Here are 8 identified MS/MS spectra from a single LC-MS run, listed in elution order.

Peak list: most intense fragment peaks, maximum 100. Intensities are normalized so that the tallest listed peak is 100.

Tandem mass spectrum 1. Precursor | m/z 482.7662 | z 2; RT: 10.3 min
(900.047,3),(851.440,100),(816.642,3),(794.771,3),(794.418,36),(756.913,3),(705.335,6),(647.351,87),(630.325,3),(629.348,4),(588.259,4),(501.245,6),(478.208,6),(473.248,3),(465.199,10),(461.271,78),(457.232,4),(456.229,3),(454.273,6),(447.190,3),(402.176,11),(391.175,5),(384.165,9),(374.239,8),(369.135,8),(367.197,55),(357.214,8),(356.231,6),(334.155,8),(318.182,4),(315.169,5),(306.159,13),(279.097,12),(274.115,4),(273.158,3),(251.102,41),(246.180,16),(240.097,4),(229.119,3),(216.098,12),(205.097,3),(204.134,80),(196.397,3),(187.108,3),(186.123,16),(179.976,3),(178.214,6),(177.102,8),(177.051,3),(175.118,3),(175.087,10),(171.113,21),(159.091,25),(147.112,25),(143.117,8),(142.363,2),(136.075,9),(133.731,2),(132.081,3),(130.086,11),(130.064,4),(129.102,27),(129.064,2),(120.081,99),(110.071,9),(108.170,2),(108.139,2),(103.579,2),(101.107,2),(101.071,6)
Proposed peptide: LGFWSQVK (confidence 99%)
Elemental formula: C47H69N11O11 | Precursor error: +0.0 ppm | Observed mass: 963.518 Da | Order not fixed by the main ion series: none
Peaks accounted for: y7 851.44 | Imm-F 120.08 | y5 647.35 | y4 461.27 | y6 794.42 | y1-H2O 129.10 | y1 147.11 | Imm-W 159.09 | b2 171.11 | y2 246.18 | int. FW-CO 306.16 | int. SQ 216.10 | int. WSQ 402.18 | y1-NH3 130.09 | int. WSQ-H2O 384.17 | a2 143.12 | int. GF-CO 177.10 | y3-NH3 357.21 | int. FW 334.16 | y3 374.24 | int. GFWS 478.21 | Imm-Q 101.07 | int. WSQV 501.25 | y3-H2O 356.23 | int. GFW 391.18 | b3 318.18 | y5-NH3 630.33 | int. GF 205.10 | Imm-K 101.11

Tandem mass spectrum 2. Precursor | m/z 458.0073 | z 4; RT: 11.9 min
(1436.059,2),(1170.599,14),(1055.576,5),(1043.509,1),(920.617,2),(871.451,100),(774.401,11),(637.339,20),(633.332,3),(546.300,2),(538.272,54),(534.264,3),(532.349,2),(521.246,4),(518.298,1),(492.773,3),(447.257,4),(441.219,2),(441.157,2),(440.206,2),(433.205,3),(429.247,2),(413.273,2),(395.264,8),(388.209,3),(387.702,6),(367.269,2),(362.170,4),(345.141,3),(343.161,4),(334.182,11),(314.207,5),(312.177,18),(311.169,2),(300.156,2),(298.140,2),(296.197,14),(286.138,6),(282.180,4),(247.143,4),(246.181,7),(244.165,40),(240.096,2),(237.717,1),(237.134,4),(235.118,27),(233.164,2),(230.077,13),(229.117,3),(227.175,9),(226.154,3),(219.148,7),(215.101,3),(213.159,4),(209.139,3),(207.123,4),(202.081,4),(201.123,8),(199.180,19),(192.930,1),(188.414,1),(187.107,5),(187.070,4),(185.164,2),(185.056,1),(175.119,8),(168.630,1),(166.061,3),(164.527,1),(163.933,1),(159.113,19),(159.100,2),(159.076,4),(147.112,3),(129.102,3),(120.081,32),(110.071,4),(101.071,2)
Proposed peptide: IISVFVDALPHVPEHR (confidence 99%)
Elemental formula: C85H133N23O22 | Precursor error: +0.3 ppm | Observed mass: 1828.000 Da | Order not fixed by the main ion series: F5-V6
Peaks accounted for: y7 871.45 | y4 538.27 | Imm-F 120.08 | int. PH 235.12 | y5 637.34 | a2 199.18 | int. SV-CO 159.11 | y2 312.18 | y10 1170.60 | b3-H2O 296.20 | y6 774.40 | b2 227.18 | b4-H2O 395.26 | int. IS 201.12 | y1 175.12 | int. VF-CO 219.15 | y6^2+ 387.70 | int. VDA 286.14 | y9 1055.58 | b3 314.21 | int. SV 187.11 | int. ISVF 447.26 | int. PH-CO 207.12 | int. FVD 362.17 | int. HV 237.13 | int. ALP 282.18 | y4-NH3 521.25 | int. DA 187.07 | int. VF 247.14 | int. DA-CO 159.08 | Imm-H 110.07 | int. FVDA 433.21 | int. HV-CO 209.14 | y8^2+ 492.77 | int. VD 215.10 | b4 413.27 | int. DAL 300.16 | y3 441.22

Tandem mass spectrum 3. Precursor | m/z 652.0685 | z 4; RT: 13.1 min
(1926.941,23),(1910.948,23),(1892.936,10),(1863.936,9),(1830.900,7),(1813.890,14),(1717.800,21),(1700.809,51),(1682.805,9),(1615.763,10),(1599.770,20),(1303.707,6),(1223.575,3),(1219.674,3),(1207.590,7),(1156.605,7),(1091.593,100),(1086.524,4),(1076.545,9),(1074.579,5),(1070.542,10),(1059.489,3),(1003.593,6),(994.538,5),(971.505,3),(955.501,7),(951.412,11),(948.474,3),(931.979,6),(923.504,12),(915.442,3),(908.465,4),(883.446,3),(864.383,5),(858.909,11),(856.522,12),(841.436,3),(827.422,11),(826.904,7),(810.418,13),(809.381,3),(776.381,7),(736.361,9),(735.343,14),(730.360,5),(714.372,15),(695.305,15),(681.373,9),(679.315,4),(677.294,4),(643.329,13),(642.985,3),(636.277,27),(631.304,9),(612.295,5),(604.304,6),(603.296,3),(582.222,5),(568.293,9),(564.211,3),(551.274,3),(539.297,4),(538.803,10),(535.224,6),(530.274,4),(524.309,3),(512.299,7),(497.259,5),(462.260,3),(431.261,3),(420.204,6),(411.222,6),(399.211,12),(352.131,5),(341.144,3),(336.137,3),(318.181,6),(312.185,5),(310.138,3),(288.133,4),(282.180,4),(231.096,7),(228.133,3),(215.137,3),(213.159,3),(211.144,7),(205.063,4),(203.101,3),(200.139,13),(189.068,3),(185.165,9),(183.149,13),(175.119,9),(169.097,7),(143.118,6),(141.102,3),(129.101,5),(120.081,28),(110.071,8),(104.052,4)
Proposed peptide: M[+15.9949]GFTELPLTGSTFHDQIAMLSHR (confidence 99%)
Elemental formula: C114H177N31O35S2 | Precursor error: -0.6 ppm | Observed mass: 2604.245 Da | Order not fixed by the main ion series: M1-G2, T4-E5, G10-F13, Q16-I17, S21-H22
Peaks accounted for: y15 1700.81 | Imm-F 120.08 | y17 1910.95 | y14 1599.77 | y6 714.37 | b6 695.31 | y16 1813.89 | y7-NH3 810.42 | y5 643.33 | y3 399.21 | y9 1070.54 | y17-H2O 1892.94 | y1 175.12 | b6-CH4SO 631.30 | y15-H2O 1682.81 | Imm-H 110.07 | y8 955.50 | y4 512.30 | y10 1207.59 | y10^2+ 604.30 | b5 582.22 | b3 352.13 | b6-H2O 677.29 | Imm-M 104.05 | b3-CH4SO 288.13 | b2 205.06 | b5-H2O 564.21

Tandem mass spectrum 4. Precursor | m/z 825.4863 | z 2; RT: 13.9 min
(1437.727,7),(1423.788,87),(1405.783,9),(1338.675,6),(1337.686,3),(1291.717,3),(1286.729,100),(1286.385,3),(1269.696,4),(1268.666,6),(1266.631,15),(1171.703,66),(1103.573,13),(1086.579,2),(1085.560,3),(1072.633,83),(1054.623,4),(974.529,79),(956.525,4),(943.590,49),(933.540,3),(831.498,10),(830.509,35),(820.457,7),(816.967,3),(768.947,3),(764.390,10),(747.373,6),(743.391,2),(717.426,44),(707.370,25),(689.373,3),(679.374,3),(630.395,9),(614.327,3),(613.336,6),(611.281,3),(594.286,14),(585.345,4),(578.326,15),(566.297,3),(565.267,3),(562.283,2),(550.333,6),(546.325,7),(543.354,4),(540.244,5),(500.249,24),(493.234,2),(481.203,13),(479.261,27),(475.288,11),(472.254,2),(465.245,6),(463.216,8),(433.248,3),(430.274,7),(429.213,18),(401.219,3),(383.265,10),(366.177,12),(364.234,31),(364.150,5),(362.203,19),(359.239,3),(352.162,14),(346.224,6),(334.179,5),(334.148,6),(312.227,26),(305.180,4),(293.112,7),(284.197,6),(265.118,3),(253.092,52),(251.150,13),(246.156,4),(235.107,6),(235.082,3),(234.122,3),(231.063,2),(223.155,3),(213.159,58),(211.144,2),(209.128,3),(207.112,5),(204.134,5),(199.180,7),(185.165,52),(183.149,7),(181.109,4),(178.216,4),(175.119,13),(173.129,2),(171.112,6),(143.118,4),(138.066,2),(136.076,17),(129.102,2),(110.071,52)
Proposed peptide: ILHDVELLSSLALAR (confidence 99%)
Elemental formula: C74H128N20O22 | Precursor error: +4.1 ppm | Observed mass: 1648.958 Da | Order not fixed by the main ion series: none
Peaks accounted for: y12 1286.73 | y13 1423.79 | y10 1072.63 | y11 1171.70 | int. HD 253.09 | Imm-H 110.07 | y9 943.59 | y7 717.43 | y8 830.51 | b3 364.23 | b4 479.26 | b6 707.37 | b5 578.33 | int. HDV 352.16 | y1 175.12 | int. LH 251.15 | int. HDVE 481.20 | int. LHD 366.18 | y6 630.40 | y13-H2O 1405.78 | a2 199.18 | y4 430.27 | b7 820.46 | b3-H2O 346.22 | int. LHDV 465.25 | a5 550.33 | y5 543.35 | y10-H2O 1054.62 | y2 246.16 | y12-NH3 1269.70 | y14^2+ 768.95 | a6 679.37 | y3 359.24 | b8 933.54 | b12 1291.72 | int. LH-CO 223.16 | p-NH3^2+ 816.97

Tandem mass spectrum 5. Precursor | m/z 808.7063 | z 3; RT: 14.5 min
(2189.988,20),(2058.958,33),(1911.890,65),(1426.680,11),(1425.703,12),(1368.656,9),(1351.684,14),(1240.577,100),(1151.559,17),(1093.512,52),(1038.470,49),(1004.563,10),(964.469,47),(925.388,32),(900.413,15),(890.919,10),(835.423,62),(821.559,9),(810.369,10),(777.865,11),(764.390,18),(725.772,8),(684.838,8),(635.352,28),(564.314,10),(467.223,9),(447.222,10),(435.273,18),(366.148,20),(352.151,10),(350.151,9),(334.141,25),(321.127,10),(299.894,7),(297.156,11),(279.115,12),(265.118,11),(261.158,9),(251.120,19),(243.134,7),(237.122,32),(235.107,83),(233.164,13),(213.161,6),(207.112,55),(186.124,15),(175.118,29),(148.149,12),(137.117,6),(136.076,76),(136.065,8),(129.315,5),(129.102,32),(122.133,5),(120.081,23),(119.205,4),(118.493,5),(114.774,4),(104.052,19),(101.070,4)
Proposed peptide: YAMFLEDEGKFEEAEAEFIR (confidence 99%)
Elemental formula: C110H158N24O36S | Precursor error: -0.8 ppm | Observed mass: 2423.097 Da | Order not fixed by the main ion series: Y1-A2, L5-D7, F18-I19
Peaks accounted for: y10 1240.58 | b2 235.11 | Imm-Y 136.08 | y16 1911.89 | y7 835.42 | a2 207.11 | y9 1093.51 | y8 964.47 | y17 2058.96 | y1 175.12 | y5 635.35 | Imm-F 120.08 | y18 2189.99 | b3 366.15 | Imm-M 104.05 | int. MF-CO 251.12 | y6 764.39 | y3 435.27 | int. GK 186.12 | int. FL-CO 233.16 | int. MF 279.12 | y12 1425.70 | y13^2+ 777.87 | y15-H2O^2+ 890.92 | y4 564.31 | int. AMF 350.15 | y11 1368.66 | int. FL 261.16 | y11^2+ 684.84 | int. LE 243.13

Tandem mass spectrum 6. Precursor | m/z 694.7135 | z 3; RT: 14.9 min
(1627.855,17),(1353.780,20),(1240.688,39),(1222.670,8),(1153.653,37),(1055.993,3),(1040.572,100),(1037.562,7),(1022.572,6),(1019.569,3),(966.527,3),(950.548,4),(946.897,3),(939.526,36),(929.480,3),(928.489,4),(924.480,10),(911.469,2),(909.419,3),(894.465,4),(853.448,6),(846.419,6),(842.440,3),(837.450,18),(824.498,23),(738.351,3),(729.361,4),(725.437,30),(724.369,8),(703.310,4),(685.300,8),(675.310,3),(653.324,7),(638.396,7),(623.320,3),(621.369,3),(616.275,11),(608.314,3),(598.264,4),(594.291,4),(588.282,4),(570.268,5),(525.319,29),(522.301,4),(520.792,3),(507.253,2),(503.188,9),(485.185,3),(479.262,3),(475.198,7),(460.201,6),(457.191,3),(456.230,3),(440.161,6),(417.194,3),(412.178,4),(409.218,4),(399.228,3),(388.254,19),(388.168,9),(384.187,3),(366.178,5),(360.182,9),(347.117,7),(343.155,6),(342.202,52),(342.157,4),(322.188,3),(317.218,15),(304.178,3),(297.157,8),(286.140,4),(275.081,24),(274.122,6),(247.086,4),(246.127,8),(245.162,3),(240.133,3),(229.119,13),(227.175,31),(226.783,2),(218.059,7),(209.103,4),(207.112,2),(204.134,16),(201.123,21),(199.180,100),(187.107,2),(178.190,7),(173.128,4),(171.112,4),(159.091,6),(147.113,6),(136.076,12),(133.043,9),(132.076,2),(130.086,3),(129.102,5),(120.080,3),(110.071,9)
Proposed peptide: IIDLGGC[+57.0215]LSITDVSLHALGK (confidence 99%)
Elemental formula: C91H156N24O29S | Precursor error: -0.2 ppm | Observed mass: 2081.119 Da | Order not fixed by the main ion series: G5-C7
Peaks accounted for: y10 1040.57 | a2 199.18 | b3 342.20 | y12 1240.69 | y11 1153.65 | y9 939.53 | b2 227.18 | y7 725.44 | y5 525.32 | int. GGC[+57.0215] 275.08 | y8 824.50 | int. LS 201.12 | y13 1353.78 | y4 388.25 | y16 1627.86 | y2 204.13 | y3 317.22 | int. ID 229.12 | int. LGGC[+57.0215] 388.17 | Imm-H 110.07 | Imm-C(cam) 133.04 | int. C[+57.0215]L-CO 246.13 | y12-H2O 1222.67 | y6 638.40 | int. GC[+57.0215] 218.06 | y10-H2O 1022.57 | y1 147.11 | int. C[+57.0215]L 274.12 | y1-H2O 129.10 | int. DLG 286.14 | int. LS-CO 173.13 | y18^2+ 928.49 | b7 729.36 | int. SLHA 409.22 | int. HA 209.10 | int. LG 171.11 | b9 929.48 | int. LHA 322.19 | y10^2+ 520.79 | b8 842.44 | y1-NH3 130.09 | y6-NH3 621.37 | b9-H2O 911.47 | y2-NH3 187.11

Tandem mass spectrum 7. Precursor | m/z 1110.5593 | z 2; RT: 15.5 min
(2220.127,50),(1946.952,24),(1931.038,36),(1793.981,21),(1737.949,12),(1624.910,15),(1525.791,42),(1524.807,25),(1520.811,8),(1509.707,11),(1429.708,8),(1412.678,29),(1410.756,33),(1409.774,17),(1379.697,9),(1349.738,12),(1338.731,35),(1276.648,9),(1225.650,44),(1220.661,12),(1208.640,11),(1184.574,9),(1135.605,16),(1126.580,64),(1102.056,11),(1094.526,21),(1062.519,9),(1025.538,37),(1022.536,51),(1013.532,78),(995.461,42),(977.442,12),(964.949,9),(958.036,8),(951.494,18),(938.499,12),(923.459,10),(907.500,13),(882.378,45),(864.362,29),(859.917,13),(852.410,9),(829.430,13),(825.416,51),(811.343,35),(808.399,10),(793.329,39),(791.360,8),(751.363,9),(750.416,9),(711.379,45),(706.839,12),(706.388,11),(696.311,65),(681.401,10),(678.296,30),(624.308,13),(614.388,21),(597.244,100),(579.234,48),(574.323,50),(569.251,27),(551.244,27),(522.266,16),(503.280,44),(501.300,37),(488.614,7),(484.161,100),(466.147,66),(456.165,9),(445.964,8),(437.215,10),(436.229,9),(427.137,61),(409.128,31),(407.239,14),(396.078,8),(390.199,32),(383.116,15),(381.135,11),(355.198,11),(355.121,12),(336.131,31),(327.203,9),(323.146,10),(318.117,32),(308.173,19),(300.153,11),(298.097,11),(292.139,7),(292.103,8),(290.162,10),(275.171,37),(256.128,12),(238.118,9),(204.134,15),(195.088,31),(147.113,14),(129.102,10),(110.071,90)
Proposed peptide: EC[+57.0215]HGLVDALVTSINHALDAGK (confidence 99%)
Elemental formula: C94H154N28O32S | Precursor error: +1.6 ppm | Observed mass: 2219.104 Da | Order not fixed by the main ion series: E1-C2
Peaks accounted for: b4 484.16 | b5 597.24 | Imm-H 110.07 | b4-H2O 466.15 | b6 696.31 | y11 1126.58 | b3 427.14 | y8 825.42 | y6 574.32 | b5-H2O 579.23 | b8 882.38 | y7 711.38 | y12 1225.65 | y5 503.28 | b9 995.46 | b7-H2O 793.33 | y3 275.17 | y10 1025.54 | y19 1931.04 | y13 1338.73 | b7 811.34 | y4 390.20 | b3-H2O 409.13 | int. HG 195.09 | b6-H2O 678.30 | b8-H2O 864.36 | a5 569.25 | y15 1524.81 | y18 1793.98 | b10 1094.53 | int. HGL 308.17 | y14 1409.77 | y2 204.13 | y1 147.11 | int. HGLV 407.24 | b9-H2O 977.44 | int. C[+57.0215]HG 355.12 | y9 938.50 | y12-NH3 1208.64 | int. DAL 300.15 | p-NH3^2+ 1102.06 | int. C[+57.0215]H 298.10 | int. NHA 323.15 | y1-H2O 129.10 | int. HALD 437.22 | y8-NH3 808.40 | a4 456.17 | int. INHA 436.23 | b18-NH3^2+ 964.95

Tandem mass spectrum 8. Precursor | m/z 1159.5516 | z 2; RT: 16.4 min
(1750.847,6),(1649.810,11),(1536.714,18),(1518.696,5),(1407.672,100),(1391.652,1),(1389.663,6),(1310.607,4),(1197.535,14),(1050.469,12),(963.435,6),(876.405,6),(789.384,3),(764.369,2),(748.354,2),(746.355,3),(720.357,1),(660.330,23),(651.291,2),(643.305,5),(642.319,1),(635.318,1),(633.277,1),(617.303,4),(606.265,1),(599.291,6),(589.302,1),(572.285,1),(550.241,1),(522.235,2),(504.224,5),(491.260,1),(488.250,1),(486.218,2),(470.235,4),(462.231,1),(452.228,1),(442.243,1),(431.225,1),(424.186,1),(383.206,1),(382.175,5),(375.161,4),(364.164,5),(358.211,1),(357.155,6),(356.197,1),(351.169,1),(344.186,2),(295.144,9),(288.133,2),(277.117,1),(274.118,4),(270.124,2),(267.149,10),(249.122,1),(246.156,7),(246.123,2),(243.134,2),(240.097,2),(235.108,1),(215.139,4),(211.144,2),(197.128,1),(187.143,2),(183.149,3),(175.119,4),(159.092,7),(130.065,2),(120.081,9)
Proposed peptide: FFSWTLEPIFSSSEPTSEAR (confidence 99%)
Elemental formula: C107H152N24O34 | Precursor error: -0.7 ppm | Observed mass: 2317.089 Da | Order not fixed by the main ion series: P8-I9, S13-E14, P15-T16, S17-E18
Peaks accounted for: y13 1407.67 | y6 660.33 | y14 1536.71 | y11 1197.54 | y10 1050.47 | y15 1649.81 | a2 267.15 | b2 295.14 | Imm-F 120.08 | Imm-W 159.09 | y2 246.16 | y9 963.44 | y16 1750.85 | y13-H2O 1389.66 | y8 876.41 | b3 382.18 | y14-H2O 1518.70 | y6-NH3 643.31 | b3-H2O 364.16 | int. SW 274.12 | y1 175.12 | int. TL 215.14 | int. PI-CO 183.15 | int. PI 211.14 | b5-H2O 651.29 | int. LE 243.13 | int. SW-CO 246.12 | int. FSWT 522.24 | int. TL-CO 187.14 | int. WT-H2O 270.12 | int. WT 288.13 | int. PTSEA 486.22 | b6-H2O 764.37 | y4 462.23 | int. PIF 358.21 | int. FS 235.11 | int. SWTL 488.25 | y6-H2O 642.32 | b4-H2O 550.24 | int. TL-H2O 197.13

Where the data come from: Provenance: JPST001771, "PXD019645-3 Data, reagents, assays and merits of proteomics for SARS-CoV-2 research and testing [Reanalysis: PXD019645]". Experimental condition: material: cells. The protease used was trypsin. Mass spectrometer used: Orbitrap Fusion Lumos.